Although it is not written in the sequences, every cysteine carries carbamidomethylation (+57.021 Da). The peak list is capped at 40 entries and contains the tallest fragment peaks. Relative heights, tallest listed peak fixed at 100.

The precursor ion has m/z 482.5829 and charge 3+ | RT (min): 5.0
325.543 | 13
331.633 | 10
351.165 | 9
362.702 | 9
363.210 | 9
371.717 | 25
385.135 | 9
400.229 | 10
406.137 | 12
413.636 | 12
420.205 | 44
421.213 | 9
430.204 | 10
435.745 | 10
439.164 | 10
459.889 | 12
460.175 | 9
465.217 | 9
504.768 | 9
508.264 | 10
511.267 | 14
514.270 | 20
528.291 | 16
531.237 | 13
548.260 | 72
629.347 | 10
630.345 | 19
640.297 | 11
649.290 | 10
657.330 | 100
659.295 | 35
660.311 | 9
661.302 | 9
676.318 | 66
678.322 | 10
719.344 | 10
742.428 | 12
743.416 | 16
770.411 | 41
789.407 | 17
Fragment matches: y4+ = 420.21; y5+ = 548.26; y6+ = 676.32; y7+ = 789.41; b3+ = 400.23; b4+ = 528.29; b5+ = 657.33; b6+ = 770.41; y5-NH3+ = 531.24; y6-NH3+ = 659.30; b4-NH3+ = 511.27; b5-NH3+ = 640.30; b8-H2O++ = 504.77
Match: RKDQEIQQMGGR (confident)
Modified residues: none
Theoretical neutral mass: 1444.7205 Da
Precursor mass error: +4.4 ppm
Explained intensity: 59%
Bonds covered: 6 of 11
Precursor neutral mass: 1444.727 Da
Stretches of unproven order: R1-D3, M9-R12

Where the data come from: The sample was sourced from Adineta vaga. Experimental condition: material: whole animal soluble protein extract. For digestion, trypsin was used. The mass spectrometer was timsTOF Pro.